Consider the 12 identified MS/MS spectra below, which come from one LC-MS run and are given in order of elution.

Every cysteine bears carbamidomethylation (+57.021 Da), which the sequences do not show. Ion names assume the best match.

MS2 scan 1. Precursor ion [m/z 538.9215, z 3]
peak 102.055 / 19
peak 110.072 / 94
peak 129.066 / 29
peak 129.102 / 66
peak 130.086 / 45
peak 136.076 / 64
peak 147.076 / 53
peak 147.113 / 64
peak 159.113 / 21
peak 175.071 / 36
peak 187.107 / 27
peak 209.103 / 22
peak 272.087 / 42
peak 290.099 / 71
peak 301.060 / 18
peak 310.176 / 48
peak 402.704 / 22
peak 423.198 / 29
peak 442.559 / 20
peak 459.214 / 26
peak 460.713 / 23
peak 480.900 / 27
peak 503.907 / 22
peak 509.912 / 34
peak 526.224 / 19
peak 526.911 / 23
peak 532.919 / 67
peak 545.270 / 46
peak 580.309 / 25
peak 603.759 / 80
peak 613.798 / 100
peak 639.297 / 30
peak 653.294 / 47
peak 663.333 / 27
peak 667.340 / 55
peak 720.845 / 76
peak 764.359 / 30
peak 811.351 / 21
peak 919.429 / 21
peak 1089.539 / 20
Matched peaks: {"147.113": "y1 +K", "310.176": "y2 +Y", "580.309": "y5 +GNV", "667.340": "y6 +S", "402.704": "y7²⁺ +H", "919.429": "y8 +D", "1089.539": "y10 +AV", "545.270": "y10²⁺", "613.798": "y11²⁺ +H", "663.333": "y12²⁺ +V", "442.559": "y12³⁺", "720.845": "y13²⁺ +D", "480.900": "y13³⁺", "764.359": "y14²⁺ +S", "509.912": "y14³⁺", "175.071": "b2 +SS", "290.099": "b3 +D", "526.224": "b5 +VH", "811.351": "b8 +AVD", "603.759": "b12²⁺", "653.294": "b13²⁺ +V", "129.102": "y1-H2O", "130.086": "y1-NH3", "272.087": "b3-H2O", "147.076": "a2", "532.919": "parent-H2O³⁺", "209.103": "int(HA)", "423.198": "int(DVHA)", "110.072": "immonium H", "136.076": "immonium Y"}
Ranking:
1. SSDVHAVDHSGNVYK: secure
Modifications: none | Matched intensity: 85% | Bond coverage: 12 of 14

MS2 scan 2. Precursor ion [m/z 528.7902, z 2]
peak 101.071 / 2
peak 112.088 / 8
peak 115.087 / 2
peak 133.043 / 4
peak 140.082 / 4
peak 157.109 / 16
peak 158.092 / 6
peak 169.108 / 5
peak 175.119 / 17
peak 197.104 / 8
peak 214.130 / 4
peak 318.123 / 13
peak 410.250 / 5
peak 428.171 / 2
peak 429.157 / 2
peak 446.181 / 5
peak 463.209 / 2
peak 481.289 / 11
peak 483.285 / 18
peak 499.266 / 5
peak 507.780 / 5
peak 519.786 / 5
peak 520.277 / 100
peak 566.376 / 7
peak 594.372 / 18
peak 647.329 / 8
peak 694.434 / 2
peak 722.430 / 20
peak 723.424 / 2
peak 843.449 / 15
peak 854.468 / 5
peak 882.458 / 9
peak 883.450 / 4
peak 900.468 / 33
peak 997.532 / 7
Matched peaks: {"175.119": "y1 +R", "463.209": "y3 +QC", "647.329": "y5 +AI", "843.449": "y7 +PV", "900.468": "y8 +G", "214.130": "b2 +RG", "410.250": "b4 +PV", "481.289": "b5 +A", "594.372": "b6 +I", "722.430": "b7 +Q", "882.458": "b8 +C", "157.109": "y1-H2O", "158.092": "y1-NH3", "318.123": "y2-NH3", "446.181": "y3-NH3", "883.450": "y8-NH3", "197.104": "b2-NH3", "566.376": "a6", "694.434": "a7", "854.468": "a8", "519.786": "parent-H2O²⁺", "520.277": "parent-NH3²⁺", "101.071": "immonium Q", "112.088": "immonium R-NH3", "133.043": "immonium C(cam)"}
Ranking:
1. RGPVAIQCR: secure
Modifications: only the fixed ones | Matched intensity: 86% | Bond coverage: 7 of 8 | Taxon: Toxoplasma gondii

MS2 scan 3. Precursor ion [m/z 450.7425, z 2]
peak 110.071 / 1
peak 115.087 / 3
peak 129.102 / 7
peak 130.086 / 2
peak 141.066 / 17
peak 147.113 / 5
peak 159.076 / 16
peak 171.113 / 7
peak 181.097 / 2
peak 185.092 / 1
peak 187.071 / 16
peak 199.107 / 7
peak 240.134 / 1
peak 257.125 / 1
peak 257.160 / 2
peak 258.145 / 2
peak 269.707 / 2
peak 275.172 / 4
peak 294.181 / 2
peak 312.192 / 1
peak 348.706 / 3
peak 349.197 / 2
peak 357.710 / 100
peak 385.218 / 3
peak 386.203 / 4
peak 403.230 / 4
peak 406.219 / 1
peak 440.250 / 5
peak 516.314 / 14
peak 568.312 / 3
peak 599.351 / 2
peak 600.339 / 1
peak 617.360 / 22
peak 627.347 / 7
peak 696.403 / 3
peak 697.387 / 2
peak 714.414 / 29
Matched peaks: {"147.113": "y1 +K", "275.172": "y2 +Q", "403.230": "y3 +Q", "516.314": "y4 +L", "617.360": "y5 +T", "714.414": "y6 +P", "357.710": "y6²⁺", "187.071": "b2 +AD", "129.102": "y1-H2O", "130.086": "y1-NH3", "257.160": "y2-H2O", "258.145": "y2-NH3", "385.218": "y3-H2O", "386.203": "y3-NH3", "599.351": "y5-H2O", "600.339": "y5-NH3", "696.403": "y6-H2O", "697.387": "y6-NH3", "348.706": "y6-H2O²⁺", "349.197": "y6-NH3²⁺", "406.219": "y7-H2O²⁺", "159.076": "a2", "171.113": "int(PT-CO)", "181.097": "int(PT-H2O)", "199.107": "int(PT)", "257.125": "int(QQ)", "294.181": "int(PTL-H2O)", "312.192": "int(PTL)", "440.250": "int(PTLQ)", "568.312": "int(PTLQQ)"}
Ranking:
1. ADPTLQQK: secure
Modifications: none | Matched intensity: 89% | Bond coverage: 6 of 7 | Taxon: Toxoplasma gondii

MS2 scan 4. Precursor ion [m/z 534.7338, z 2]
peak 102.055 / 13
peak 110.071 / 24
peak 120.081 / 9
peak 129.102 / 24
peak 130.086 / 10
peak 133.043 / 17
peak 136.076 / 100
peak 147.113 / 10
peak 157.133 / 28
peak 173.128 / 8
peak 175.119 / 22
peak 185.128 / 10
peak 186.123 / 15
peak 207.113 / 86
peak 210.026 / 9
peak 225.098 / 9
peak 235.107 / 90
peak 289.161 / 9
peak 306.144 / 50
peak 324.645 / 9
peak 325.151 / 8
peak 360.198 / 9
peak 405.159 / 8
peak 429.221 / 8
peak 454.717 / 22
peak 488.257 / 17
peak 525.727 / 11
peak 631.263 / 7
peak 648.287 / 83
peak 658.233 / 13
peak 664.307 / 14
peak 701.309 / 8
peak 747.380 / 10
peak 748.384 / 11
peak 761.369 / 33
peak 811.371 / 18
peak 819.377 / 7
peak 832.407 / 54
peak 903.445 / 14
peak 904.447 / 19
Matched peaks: {"147.113": "y1 +K", "664.307": "y6", "811.371": "y7 +F", "454.717": "y8²⁺ +P", "405.159": "b3 +CPF", "129.102": "y1-H2O", "130.086": "y1-NH3", "133.043": "a1", "525.727": "parent-H2O²⁺", "120.081": "immonium F"}
Ranking:
1. CPFCNATAK: probable
Modifications: only the fixed ones | Matched intensity: 15% | Bond coverage: 4 of 8 | Taxon: Toxoplasma gondii
Probable second peptide in the scan: YAAICQANR [z=2] - y1 175.119, b2 235.107, y2 289.161, b3 306.144, y3 360.198, y4 488.257, y5 648.287, y6 761.369, y7 832.407, y8 903.445

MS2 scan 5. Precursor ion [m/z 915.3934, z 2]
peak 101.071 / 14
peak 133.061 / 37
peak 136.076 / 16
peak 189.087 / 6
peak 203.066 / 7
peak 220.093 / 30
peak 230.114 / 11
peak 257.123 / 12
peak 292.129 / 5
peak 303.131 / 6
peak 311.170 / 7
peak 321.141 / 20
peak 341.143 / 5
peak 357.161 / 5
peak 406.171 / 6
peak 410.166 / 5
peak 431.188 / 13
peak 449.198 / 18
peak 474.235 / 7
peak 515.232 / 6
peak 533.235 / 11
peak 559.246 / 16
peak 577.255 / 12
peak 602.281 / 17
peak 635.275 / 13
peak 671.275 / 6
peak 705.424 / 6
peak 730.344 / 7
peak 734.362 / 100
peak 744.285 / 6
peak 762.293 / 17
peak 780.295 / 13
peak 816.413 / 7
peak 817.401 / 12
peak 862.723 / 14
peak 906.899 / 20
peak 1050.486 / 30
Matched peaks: {"133.061": "y1 +N", "220.093": "y2 +S", "321.141": "y3 +T", "449.198": "y4 +Q", "577.255": "y5 +Q", "1050.486": "y9", "533.235": "b5", "780.295": "b7 +SC", "203.066": "y2-NH3", "303.131": "y3-H2O", "431.188": "y4-H2O", "559.246": "y5-H2O", "515.232": "b5-H2O", "762.293": "b7-H2O", "189.087": "int(TS)", "230.114": "int(QT)", "257.123": "int(QQ)", "292.129": "int(YQ)", "311.170": "int(PVN)", "357.161": "int(CPV)", "406.171": "int(NYQ)", "474.235": "int(PVNY)", "101.071": "immonium Q", "136.076": "immonium Y"}
Ranking:
1. VTTCASCPVNYQQTSN: probable
Modifications: only the fixed ones | Matched intensity: 60% | Bond coverage: 7 of 15 | Taxon: Toxoplasma gondii

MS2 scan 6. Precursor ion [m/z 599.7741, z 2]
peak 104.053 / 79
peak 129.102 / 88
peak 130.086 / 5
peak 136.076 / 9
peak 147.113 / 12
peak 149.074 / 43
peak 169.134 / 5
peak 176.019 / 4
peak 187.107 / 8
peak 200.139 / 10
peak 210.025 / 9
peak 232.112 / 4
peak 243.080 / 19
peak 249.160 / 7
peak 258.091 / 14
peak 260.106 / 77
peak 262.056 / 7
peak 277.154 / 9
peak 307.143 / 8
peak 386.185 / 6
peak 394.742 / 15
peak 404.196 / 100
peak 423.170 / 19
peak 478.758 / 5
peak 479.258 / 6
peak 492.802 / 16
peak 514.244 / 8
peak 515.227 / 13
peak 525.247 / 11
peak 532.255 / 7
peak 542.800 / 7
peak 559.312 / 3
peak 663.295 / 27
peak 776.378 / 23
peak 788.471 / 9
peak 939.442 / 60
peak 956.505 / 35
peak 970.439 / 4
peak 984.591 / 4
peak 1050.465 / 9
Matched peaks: {"147.113": "y1 +K", "307.143": "y2 +C", "404.196": "y3 +P", "532.255": "y4 +Q", "663.295": "y5 +M", "776.378": "y6 +I", "939.442": "y7 +Y", "260.106": "b2 +MQ", "423.170": "b3 +Y", "129.102": "y1-H2O", "130.086": "y1-NH3", "386.185": "y3-H2O", "514.244": "y4-H2O", "515.227": "y4-NH3", "1050.465": "y8-NH3", "243.080": "b2-NH3", "232.112": "a2", "249.160": "int(YI-CO)", "258.091": "int(PC)", "277.154": "int(YI)", "104.053": "immonium M", "136.076": "immonium Y"}
Ranking:
1. MQYIMQPCK: secure
Modifications: only the fixed ones | Matched intensity: 75% | Bond coverage: 7 of 8

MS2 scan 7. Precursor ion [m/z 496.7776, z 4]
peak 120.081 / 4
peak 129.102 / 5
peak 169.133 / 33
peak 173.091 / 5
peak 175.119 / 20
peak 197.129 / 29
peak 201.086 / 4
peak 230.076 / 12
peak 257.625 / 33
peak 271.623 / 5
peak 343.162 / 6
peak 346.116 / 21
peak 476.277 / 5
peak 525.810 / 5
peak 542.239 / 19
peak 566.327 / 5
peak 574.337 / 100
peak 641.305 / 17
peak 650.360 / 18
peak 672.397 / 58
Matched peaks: {"175.119": "y1 +R", "476.277": "y7²⁺", "525.810": "y8²⁺ +V", "574.337": "y9²⁺ +P", "672.397": "y11²⁺ +PV", "346.116": "b3 +CGQ", "542.239": "b5 +PV", "641.305": "b6 +V", "169.133": "int(PV-CO)", "197.129": "int(PV)"}
Ranking:
1. CGQPVVPVPVIQEIHRR: probable
Modifications: only the fixed ones | Matched intensity: 76% | Bond coverage: 7 of 16 | Taxon: Toxoplasma gondii

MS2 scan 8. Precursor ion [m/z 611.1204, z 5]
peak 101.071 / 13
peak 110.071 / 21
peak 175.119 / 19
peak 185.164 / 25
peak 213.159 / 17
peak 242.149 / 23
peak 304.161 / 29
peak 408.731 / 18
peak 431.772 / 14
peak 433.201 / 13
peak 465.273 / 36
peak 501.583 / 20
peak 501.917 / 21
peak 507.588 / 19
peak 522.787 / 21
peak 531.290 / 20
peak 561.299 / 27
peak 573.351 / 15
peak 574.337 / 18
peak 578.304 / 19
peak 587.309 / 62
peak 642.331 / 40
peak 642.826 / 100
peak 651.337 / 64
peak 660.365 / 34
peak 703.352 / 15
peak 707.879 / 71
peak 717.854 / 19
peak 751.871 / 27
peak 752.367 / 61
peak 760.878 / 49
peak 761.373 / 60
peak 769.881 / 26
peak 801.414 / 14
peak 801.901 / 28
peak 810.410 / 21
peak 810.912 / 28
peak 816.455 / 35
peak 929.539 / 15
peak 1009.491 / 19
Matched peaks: {"175.119": "y1 +R", "304.161": "y2 +E", "433.201": "y3 +E", "561.299": "y4 +K", "660.365": "y5 +V", "816.455": "y7 +GV", "408.731": "y7²⁺", "929.539": "y8 +L", "465.273": "y8²⁺", "522.787": "y9²⁺ +D", "587.309": "y10²⁺ +E", "651.337": "y11²⁺ +Q", "707.879": "y12²⁺ +L", "242.149": "b2 +QL", "769.881": "b14²⁺", "578.304": "y10-H2O²⁺", "642.331": "y11-H2O²⁺", "642.826": "y11-NH3²⁺", "573.351": "b5-H2O", "574.337": "b5-NH3", "717.854": "b13-NH3²⁺", "760.878": "b14-H2O²⁺", "761.373": "b14-NH3²⁺", "810.410": "b15-H2O²⁺", "101.071": "a1", "185.164": "int(LV-CO)", "213.159": "int(LV)", "110.071": "immonium H", "810.912": "b15-H2O²⁺ iso1"}
Ranking:
1. QLVLHPPPHESSESVLQEDLGVVKEER: secure
Modifications: none | Matched intensity: 78% | Bond coverage: 13 of 26 | Taxon: Toxoplasma gondii

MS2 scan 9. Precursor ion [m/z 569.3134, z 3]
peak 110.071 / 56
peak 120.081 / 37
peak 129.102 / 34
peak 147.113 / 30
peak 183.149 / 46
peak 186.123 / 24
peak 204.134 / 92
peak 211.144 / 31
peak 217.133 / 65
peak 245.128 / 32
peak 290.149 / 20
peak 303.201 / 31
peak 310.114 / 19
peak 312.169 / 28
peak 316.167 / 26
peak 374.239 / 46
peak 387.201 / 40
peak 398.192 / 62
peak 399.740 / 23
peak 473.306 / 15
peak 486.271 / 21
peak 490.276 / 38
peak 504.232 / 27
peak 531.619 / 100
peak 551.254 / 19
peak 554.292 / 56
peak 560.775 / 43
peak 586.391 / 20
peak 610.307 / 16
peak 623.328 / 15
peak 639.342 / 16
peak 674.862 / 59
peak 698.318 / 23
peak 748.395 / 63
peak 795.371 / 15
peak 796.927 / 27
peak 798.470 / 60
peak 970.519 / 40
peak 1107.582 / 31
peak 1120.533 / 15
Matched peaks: {"147.113": "y1 +K", "204.134": "y2 +G", "303.201": "y3 +V", "374.239": "y4 +A", "473.306": "y5 +V", "586.391": "y6 +L", "798.470": "y8 +PD", "399.740": "y8²⁺", "970.519": "y10 +GD", "1107.582": "y11 +H", "554.292": "y11²⁺", "639.342": "y13²⁺ +AV", "674.862": "y14²⁺ +A", "748.395": "y15²⁺ +F", "796.927": "y16²⁺ +P", "531.619": "y16³⁺", "211.144": "b2 +LP", "1120.533": "b11", "560.775": "b11²⁺", "129.102": "y1-H2O", "186.123": "y2-H2O", "183.149": "a2", "217.133": "int(PF-CO)", "245.128": "int(PF)", "290.149": "int(FAA)", "310.114": "int(HGD)", "316.167": "int(PFA)", "387.201": "int(PFAA)", "486.271": "int(PFAAV)", "623.328": "int(PFAAVH)", "110.071": "immonium H", "120.081": "immonium F"}
Ranking:
1. LPFAAVHGDPDLVAVGK: secure
Modifications: none | Matched intensity: 84% | Bond coverage: 13 of 16 | Taxon: Toxoplasma gondii

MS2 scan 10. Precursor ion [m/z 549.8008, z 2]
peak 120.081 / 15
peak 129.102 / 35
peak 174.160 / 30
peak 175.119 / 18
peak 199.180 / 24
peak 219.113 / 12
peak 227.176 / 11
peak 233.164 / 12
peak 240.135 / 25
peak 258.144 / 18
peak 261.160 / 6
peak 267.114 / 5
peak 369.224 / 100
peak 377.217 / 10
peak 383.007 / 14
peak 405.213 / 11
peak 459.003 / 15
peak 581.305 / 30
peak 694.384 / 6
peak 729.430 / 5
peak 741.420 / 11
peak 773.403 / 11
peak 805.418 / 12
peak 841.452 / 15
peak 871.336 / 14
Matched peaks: {"175.119": "y1 +R", "369.224": "y3 +PP", "581.305": "y5 +PD", "694.384": "y6 +I", "841.452": "y7 +F", "258.144": "b3 +GSI", "405.213": "b4 +F", "240.135": "b3-H2O", "377.217": "a4", "233.164": "int(IF-CO)", "261.160": "int(IF)", "120.081": "immonium F"}
Ranking:
1. GSIFIPDPPR: secure
Modifications: none | Matched intensity: 57% | Bond coverage: 5 of 9 | Taxon: Toxoplasma gondii

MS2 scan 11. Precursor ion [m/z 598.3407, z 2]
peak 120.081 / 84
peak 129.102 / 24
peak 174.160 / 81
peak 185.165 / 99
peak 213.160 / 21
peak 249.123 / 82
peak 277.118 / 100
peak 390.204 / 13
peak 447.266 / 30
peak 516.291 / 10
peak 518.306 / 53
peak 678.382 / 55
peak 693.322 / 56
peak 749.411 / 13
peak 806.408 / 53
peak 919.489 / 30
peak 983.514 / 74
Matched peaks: {"678.382": "y6", "749.411": "y7 +A", "983.514": "y9 +SF", "213.160": "b2 +VI", "447.266": "b4 +SF", "518.306": "b5 +A", "129.102": "y1-H2O", "185.165": "a2", "120.081": "immonium F"}
Ranking:
1. VISFAPASYLK: probable
Modifications: none | Matched intensity: 51% | Bond coverage: 3 of 10 | Taxon: Toxoplasma gondii
Probable second peptide in the scan: FEILGMTDAAK [z=2] - b2 277.118, b3 390.204, y7 693.322, y8 806.408, y9 919.489

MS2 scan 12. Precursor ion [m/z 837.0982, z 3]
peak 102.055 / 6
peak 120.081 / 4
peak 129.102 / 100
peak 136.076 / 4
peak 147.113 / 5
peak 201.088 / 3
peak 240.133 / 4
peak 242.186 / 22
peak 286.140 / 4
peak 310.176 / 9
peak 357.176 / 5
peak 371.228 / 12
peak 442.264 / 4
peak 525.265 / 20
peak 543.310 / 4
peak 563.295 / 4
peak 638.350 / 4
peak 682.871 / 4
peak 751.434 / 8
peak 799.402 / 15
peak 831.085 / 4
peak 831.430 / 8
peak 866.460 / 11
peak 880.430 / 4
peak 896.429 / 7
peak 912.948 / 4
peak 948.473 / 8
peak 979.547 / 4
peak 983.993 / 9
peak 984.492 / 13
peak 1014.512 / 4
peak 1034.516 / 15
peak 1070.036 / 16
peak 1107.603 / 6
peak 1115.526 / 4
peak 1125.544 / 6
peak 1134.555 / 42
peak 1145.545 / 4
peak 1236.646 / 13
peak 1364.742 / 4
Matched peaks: {"147.113": "y1 +K", "310.176": "y2 +Y", "525.265": "y4 +SQ", "638.350": "y5 +I", "751.434": "y6 +L", "866.460": "y7 +D", "979.547": "y8 +I", "1107.603": "y9 +Q", "1236.646": "y10 +E", "1364.742": "y11 +K", "682.871": "y11²⁺", "912.948": "y15²⁺", "948.473": "y16²⁺ +A", "983.993": "y17²⁺ +A", "1034.516": "y18²⁺ +T", "1070.036": "y19²⁺ +A", "1134.555": "y20²⁺ +E", "799.402": "y21³⁺ +K", "242.186": "b2 +LK", "371.228": "b3 +E", "442.264": "b4 +A", "543.310": "b5 +T", "1014.512": "b10", "1145.545": "b11 +M", "129.102": "y1-H2O", "1125.544": "y20-H2O²⁺", "984.492": "b18-NH3²⁺", "831.430": "parent-NH3³⁺", "201.088": "int(EA)", "357.176": "int(QID)", "102.055": "immonium E", "136.076": "immonium Y"}
Ranking:
1. LKEATAAEEAMKEQIDLISQYK: secure
Modifications: none | Matched intensity: 92% | Bond coverage: 18 of 21 | Taxon: Toxoplasma gondii

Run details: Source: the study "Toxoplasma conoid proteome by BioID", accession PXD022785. Taxon: Toxoplasma gondii RH. About 2 billion tachyzoites given 150 µM biotin for 24 h, lysed in RIPA, streptavidin magnetic bead enrichment, on-bead trypsin digestion, C18 desalting; nano-UPLC C18 30-min gradient, Q Exactive DDA top-20 HCD, positive mode. Proteins were digested with trypsin. MS used: Q Exactive.